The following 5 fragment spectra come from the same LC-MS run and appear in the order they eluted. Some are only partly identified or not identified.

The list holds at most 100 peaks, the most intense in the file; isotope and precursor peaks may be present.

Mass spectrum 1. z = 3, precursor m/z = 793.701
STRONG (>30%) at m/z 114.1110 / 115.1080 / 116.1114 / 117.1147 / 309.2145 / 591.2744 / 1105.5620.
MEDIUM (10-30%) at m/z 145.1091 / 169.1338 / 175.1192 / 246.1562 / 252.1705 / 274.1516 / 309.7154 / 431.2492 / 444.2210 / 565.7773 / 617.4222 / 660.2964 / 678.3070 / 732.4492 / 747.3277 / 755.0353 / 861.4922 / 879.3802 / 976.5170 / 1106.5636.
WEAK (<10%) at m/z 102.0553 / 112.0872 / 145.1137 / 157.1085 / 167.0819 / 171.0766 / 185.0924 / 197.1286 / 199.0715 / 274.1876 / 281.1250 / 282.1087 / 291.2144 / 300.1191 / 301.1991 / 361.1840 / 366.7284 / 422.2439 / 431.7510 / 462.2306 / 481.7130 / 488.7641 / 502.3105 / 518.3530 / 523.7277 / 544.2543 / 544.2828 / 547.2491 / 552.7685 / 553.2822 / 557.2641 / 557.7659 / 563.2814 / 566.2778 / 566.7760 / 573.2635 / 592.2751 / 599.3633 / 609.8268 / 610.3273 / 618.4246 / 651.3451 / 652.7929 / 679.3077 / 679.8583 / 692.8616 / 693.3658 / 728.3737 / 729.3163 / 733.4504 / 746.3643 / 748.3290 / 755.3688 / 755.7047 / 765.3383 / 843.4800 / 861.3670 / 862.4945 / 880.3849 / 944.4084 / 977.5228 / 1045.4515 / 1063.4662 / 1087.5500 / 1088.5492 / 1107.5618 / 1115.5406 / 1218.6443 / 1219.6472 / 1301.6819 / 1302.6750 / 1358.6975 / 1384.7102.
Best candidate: [+144.1021]-ESTESSNTT[+79.9663]IEDEDVK[+144.1021]AR
Match probability: 95%
Calculated monoisotopic mass: 2378.0730 Da; Matched intensity: 80%; Taxon: Mus musculus
Matched peaks:
- 116.1114: reporter
- 115.1080: reporter
- 114.1110: reporter
- 117.1147: reporter
- 309.2145: y4^2+
- 1105.5620: y8
- 591.2744: b4
- 617.4222: y4
- 175.1192: y1
- 976.5170: y7
- 246.1562: y2
- 431.2492: y6^2+
- 274.1516: b1
- 678.3070: b5
- 861.4922: y6
- 660.2964: b5-H2O
- 1106.5636: y8 13C
- 879.3802: b7
- 145.1091: tag ion
- 747.3277: b6-H2O
- 732.4492: y5
- 444.2210: b3-H2O
- 309.7154: y4^2+ 13C
- 1087.5500: y8-H2O
- 609.8268: y9^2+
- 431.7510: y6^2+ 13C
- 361.1840: b2
- 977.5228: y7 13C
- 1218.6443: y9
- 573.2635: b4-H2O
- 102.0553: immonium E
- 1301.6819: y10-H3PO4
- 765.3383: b6
- 462.2306: b3
- 862.4945: y6 13C
- 488.7641: y7^2+
- 861.3670: b7-H2O
- 618.4246: y4 13C
- 518.3530: y3
- 366.7284: y5^2+
- 592.2751: b4 13C
- 422.2439: y6-H2O^2+
- 563.2814: a4
- 1088.5492: y8-H2O 13C
- 679.3077: b5 13C
- 748.3290: b6-H2O 13C
- 880.3849: b7 13C
- 610.3273: y9^2+ 13C
- 553.2822: y8^2+
- 1219.6472: y9 13C
- 651.3451: y10-H3PO4^2+
- 843.4800: y6-H2O
- 112.0872: immonium R-NH3
- 1063.4662: b9-H3PO4
- 1302.6750: y10-H3PO4 13C
- 733.4504: y5 13C
- 157.1085: y1-H2O
- 1107.5618: y8 13C2
- 544.2828: y8-H2O^2+

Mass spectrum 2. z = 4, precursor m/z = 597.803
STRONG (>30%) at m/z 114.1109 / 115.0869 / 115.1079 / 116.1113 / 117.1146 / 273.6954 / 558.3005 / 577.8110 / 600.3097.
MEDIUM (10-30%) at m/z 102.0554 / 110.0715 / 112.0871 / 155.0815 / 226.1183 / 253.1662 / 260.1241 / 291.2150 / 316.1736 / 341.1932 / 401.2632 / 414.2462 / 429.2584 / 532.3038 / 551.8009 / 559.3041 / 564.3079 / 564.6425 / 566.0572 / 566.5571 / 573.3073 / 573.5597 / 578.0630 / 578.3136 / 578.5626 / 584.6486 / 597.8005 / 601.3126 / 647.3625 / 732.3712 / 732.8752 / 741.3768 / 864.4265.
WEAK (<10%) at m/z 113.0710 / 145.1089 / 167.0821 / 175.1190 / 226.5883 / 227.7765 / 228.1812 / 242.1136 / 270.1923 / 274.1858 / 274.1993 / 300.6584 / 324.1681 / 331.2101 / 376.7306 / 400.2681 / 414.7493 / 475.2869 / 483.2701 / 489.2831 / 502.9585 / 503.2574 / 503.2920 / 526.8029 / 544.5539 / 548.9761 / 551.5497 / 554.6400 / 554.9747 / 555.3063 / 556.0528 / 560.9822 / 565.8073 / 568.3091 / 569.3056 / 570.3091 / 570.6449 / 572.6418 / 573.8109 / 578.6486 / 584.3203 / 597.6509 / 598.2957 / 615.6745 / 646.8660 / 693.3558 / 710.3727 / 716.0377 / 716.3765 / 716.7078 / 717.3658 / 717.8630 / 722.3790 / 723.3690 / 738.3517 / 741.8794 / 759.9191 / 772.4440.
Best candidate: [+144.1021]-GNLELRPGATRPGASS[+79.9663]PSRPGS
Match probability: 70%
Competing matches: [+144.1021]-GNLELRPGATRPGAS[+79.9663]SPSRPGS (prob. 15%); another sequence or form (prob. 15%)
The doubt is over which residue is modified.
Taxon: Mus musculus
Matched peaks for the first candidate:
- 115.1079: reporter
- 114.1109: reporter
- 116.1113: reporter
- 117.1146: reporter
- 600.3097: y6
- 558.3005: b4
- 573.5597: precursor-H3PO4^4+ 13C
- 401.2632: a3
- 573.3073: precursor-H3PO4^4+
- 429.2584: b3
- 414.2462: b6^2+
- 112.0871: immonium R-NH3
- 260.1241: y3
- 732.3712: y16-H3PO4^2+
- 316.1736: b2
- 601.3126: y6 13C
- 597.8005: precursor^4+
- 226.1183: internal PGA
- 102.0554: immonium E
- 559.3041: b4 13C
- 341.1932: internal PSR
- 732.8752: y16-H3PO4^2+ 13C
- 526.8029: b9^2+
- 242.1136: y3-H2O
- 573.8109: precursor-H3PO4^4+ 13C2
- 646.8660: b11-NH3^2+
- 145.1089: tag ion
- 483.2701: internal PGATR
- 300.6584: y6^2+
- 414.7493: b6^2+ 13C
- 503.2574: y5

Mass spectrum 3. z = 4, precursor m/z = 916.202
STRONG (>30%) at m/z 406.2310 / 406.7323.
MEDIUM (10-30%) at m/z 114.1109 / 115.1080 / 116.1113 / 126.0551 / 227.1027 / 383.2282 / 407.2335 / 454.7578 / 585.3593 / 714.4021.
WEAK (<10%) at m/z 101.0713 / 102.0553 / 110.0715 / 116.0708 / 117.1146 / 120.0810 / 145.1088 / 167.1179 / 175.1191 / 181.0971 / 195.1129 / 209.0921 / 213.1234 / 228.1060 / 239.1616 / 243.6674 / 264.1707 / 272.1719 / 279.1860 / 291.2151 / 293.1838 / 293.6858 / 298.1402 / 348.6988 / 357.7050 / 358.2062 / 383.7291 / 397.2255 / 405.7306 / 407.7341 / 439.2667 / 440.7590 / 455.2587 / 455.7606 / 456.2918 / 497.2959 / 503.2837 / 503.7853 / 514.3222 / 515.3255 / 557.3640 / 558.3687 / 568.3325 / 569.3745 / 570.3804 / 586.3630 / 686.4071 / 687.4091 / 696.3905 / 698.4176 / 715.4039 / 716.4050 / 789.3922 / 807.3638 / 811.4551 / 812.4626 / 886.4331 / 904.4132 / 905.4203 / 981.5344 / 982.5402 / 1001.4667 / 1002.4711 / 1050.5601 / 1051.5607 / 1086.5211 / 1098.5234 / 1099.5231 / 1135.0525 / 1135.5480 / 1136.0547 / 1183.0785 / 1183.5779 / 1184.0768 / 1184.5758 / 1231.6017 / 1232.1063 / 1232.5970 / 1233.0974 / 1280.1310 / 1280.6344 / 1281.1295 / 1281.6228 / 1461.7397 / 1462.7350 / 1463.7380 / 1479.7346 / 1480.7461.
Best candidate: [+144.1021]-RAAAAEPPPPPPPPPREDDPAQDS[+79.9663]GPEELPLAR
Match probability: 90%
Calculated monoisotopic mass: 3660.7695 Da; Matched intensity: 81%; Taxon: Mus musculus
Matched peaks:
- 406.2310: b7^2+
- 406.7323: b7^2+ 13C
- 714.4021: b6
- 454.7578: b8^2+
- 115.1080: reporter
- 407.2335: b7^2+ 13C2
- 116.1113: reporter
- 585.3593: b5
- 227.1027: internal EP
- 114.1109: reporter
- 686.4071: a6
- 715.4039: b6 13C
- 455.2587: b8^2+ 13C
- 117.1146: reporter
- 1462.7350: y14-H3PO4 13C
- 175.1191: y1
- 1183.5779: y22-H3PO4^2+ 13C
- 1461.7397: y14-H3PO4
- 1184.0768: y22-H3PO4^2+ 13C2
- 1232.1063: y23-H3PO4^2+ 13C
- 195.1129: internal PP
- 357.7050: b6^2+
- 811.4551: b7
- 514.3222: b4
- 293.1838: b5^2+
- 1280.6344: y24-H3PO4^2+ 13C
- 167.1179: internal PP-CO
- 557.3640: a5
- 456.2918: y4
- 569.3745: y5
- 687.4091: a6 13C
- 348.6988: b6-H2O^2+
- 1231.6017: y23-H3PO4^2+
- 1281.1295: y24-H3PO4^2+ 13C2
- 982.5402: y9 13C
- 1050.5601: y10-H3PO4
- 455.7606: b8^2+ 13C2
- 1463.7380: y14-H3PO4 13C2
- 497.2959: b4-NH3
- 981.5344: y9
- 1183.0785: y22-H3PO4^2+
- 503.2837: b9^2+
- 1184.5758: y22-H3PO4^2+ 13C3
- 586.3630: b5 13C
- 812.4626: b7 13C
- 397.2255: b7-H2O^2+
- 358.2062: b6^2+ 13C
- 1051.5607: y10-H3PO4 13C
- 503.7853: b9^2+ 13C
- 515.3255: b4 13C
- 145.1088: tag ion
- 696.3905: b6-H2O
- 1280.1310: y24-H3PO4^2+
- 102.0553: immonium E
- 293.6858: b5^2+ 13C
- 228.1060: internal EP 13C
- 716.4050: b6 13C2
- 570.3804: y5 13C
- 1281.6228: y24-H3PO4^2+ 13C3
- 568.3325: b5-NH3
- 407.7341: b7^2+ 13C3
- 439.2667: y4-NH3
- 209.0921: internal EP-H2O
- 558.3687: a5 13C
- 298.1402: internal AEP
- 698.4176: y6
- 101.0713: immonium Q

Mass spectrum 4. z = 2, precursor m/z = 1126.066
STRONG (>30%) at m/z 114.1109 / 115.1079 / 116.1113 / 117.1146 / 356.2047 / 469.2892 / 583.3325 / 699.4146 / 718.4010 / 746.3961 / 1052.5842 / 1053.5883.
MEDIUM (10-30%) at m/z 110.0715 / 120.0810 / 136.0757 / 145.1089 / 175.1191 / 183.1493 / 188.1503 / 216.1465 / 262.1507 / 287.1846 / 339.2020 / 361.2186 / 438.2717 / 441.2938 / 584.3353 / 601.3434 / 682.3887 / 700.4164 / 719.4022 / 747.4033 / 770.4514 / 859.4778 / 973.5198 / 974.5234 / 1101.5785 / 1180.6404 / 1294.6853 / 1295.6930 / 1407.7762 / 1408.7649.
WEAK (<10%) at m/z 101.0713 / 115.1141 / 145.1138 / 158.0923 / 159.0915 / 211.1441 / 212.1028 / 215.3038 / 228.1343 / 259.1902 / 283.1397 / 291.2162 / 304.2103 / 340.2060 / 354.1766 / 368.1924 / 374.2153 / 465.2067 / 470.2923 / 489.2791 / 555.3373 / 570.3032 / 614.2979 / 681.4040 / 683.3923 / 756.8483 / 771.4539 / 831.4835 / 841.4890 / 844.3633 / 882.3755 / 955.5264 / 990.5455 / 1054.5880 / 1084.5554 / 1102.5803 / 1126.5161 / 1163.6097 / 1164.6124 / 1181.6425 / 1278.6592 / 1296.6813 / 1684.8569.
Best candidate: [+144.1021]-AAS[+79.9663]LNYLNQPNAAPLQVSR
Match probability: 90%
Calculated monoisotopic mass: 2250.1280 Da; Matched intensity: 86%; Taxon: Mus musculus
Matched peaks:
- 115.1079: reporter
- 114.1109: reporter
- 116.1113: reporter
- 583.3325: b5-H3PO4
- 117.1146: reporter
- 1052.5842: y10
- 356.2047: b3-H3PO4
- 746.3961: b6-H3PO4
- 699.4146: y6
- 1053.5883: y10 13C
- 469.2892: b4-H3PO4
- 175.1191: y1
- 1294.6853: y12
- 216.1465: b1
- 700.4164: y6 13C
- 188.1503: a1
- 339.2020: internal PLQ
- 584.3353: b5-H3PO4 13C
- 1295.6930: y12 13C
- 145.1089: tag ion
- 770.4514: y7
- 1407.7762: y13
- 287.1846: b2
- 747.4033: b6-H3PO4 13C
- 859.4778: b7-H3PO4
- 973.5198: b8-H3PO4
- 438.2717: internal PLQV
- 974.5234: b8-H3PO4 13C
- 262.1507: y2
- 1180.6404: y11
- 682.3887: y6-NH3
- 183.1493: internal PL-CO
- 136.0757: immonium Y
- 361.2186: y3
- 1101.5785: b9-H3PO4
- 489.2791: y4
- 470.2923: b4-H3PO4 13C
- 1163.6097: y11-NH3
- 1102.5803: b9-H3PO4 13C
- 1181.6425: y11 13C
- 841.4890: y8
- 955.5264: y9
- 354.1766: internal PNAA
- 212.1028: internal PN
- 115.1141: reporter
- 211.1441: internal PL
- 283.1397: internal PNA
- 228.1343: internal LN
- 1054.5880: y10 13C2
- 158.0923: y1-NH3
- 771.4539: y7 13C
- 844.3633: b6
- 683.3923: y6-NH3 13C
- 681.4040: y6-H2O
- 1164.6124: y11-NH3 13C
- 101.0713: immonium Q
- 340.2060: internal PLQ 13C
- 259.1902: a2

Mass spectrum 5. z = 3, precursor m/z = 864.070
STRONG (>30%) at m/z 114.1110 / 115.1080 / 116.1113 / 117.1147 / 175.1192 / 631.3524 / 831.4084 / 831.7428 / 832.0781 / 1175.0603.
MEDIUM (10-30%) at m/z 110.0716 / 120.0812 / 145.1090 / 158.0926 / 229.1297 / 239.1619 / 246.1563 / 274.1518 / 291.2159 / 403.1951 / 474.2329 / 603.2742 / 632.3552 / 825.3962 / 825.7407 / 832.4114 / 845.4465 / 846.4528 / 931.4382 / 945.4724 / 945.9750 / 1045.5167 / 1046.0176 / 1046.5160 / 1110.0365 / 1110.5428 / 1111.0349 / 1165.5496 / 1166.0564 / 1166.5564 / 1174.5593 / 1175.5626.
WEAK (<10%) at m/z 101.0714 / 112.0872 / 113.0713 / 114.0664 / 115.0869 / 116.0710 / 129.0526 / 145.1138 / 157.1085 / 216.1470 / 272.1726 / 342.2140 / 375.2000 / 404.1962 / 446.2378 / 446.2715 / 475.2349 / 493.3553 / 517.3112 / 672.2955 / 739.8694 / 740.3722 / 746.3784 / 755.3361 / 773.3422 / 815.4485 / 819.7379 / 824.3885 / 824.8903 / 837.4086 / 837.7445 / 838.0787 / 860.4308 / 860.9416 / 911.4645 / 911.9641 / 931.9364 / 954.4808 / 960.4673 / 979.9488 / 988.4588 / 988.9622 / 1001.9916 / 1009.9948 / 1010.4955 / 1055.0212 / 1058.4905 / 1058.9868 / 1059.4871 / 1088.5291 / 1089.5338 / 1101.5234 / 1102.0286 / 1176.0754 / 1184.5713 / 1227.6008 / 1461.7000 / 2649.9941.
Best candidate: [+144.1021]-EEAES[+79.9663]TLQSFRQDVDNASLAR
Match probability: 90%
Competing matches: [+144.1021]-EEAEST[+79.9663]LQSFRQDVDNASLAR (prob. 10%)
The doubt is over which residue is modified.
Calculated monoisotopic mass: 2589.1830 Da; Matched intensity: 78%; Taxon: Mus musculus
Matched peaks for the first candidate:
- 116.1113: reporter
- 115.1080: reporter
- 114.1110: reporter
- 832.0781: precursor-H3PO4^3+ 13C2
- 117.1147: reporter
- 631.3524: y6
- 831.7428: precursor-H3PO4^3+ 13C
- 175.1192: y1
- 831.4084: precursor-H3PO4^3+
- 403.1951: b2
- 274.1518: b1
- 1046.0176: y19-H3PO4^2+ 13C
- 246.1563: y2
- 845.4465: y8
- 145.1090: tag ion
- 1110.5428: y20-H3PO4^2+ 13C
- 474.2329: b3
- 603.2742: b4
- 1110.0365: y20-H3PO4^2+
- 1046.5160: y19-H3PO4^2+ 13C2
- 1045.5167: y19-H3PO4^2+
- 120.0812: immonium F
- 945.9750: y17-H3PO4^2+ 13C
- 632.3552: y6 13C
- 931.4382: b15-H3PO4^2+
- 846.4528: y8 13C
- 945.4724: y17-H3PO4^2+
- 1111.0349: y20-H3PO4^2+ 13C2
- 832.4114: precursor-H3PO4^3+ 13C3
- 158.0926: y1-NH3
- 229.1297: y2-NH3
- 746.3784: y7
- 101.0714: immonium Q
- 931.9364: b15-H3PO4^2+ 13C
- 773.3422: b6-H3PO4
- 824.3885: b13-H3PO4^2+
- 988.4588: b16-H3PO4^2+
- 1010.4955: y18-H3PO4^2+ 13C
- 112.0872: immonium R-NH3
- 446.2715: y4
- 1088.5291: y10
- 1009.9948: y18-H3PO4^2+
- 375.2000: a2
- 960.4673: y9
- 988.9622: b16-H3PO4^2+ 13C
- 1101.5234: b9-H3PO4
- 517.3112: y5
- 404.1962: b2 13C
- 672.2955: b5-H3PO4
- 342.2140: y3-NH3
- 824.8903: b13-H3PO4^2+ 13C
- 1227.6008: y11-NH3
- 1461.7000: y13-NH3
- 446.2378: a3
- 1089.5338: y10 13C
- 740.3722: y13^2+ 13C
- 739.8694: y13^2+
- 475.2349: b3 13C
- 157.1085: y1-H2O

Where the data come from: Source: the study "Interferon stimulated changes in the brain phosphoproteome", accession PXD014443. Taxon: Mus musculus. Urea/thiourea lysis, reduction/alkylation, trypsin digestion, 4-plex iTRAQ labelling, phosphopeptide enrichment into single, multi and non-phosphorylated pools, offline HILIC fractionation (10 fractions), DDA on Q Exactive Plus. Sample details: material: primary astrocytes; extract: singly phosphorylated peptides; fraction: 2. Digestion: trypsin.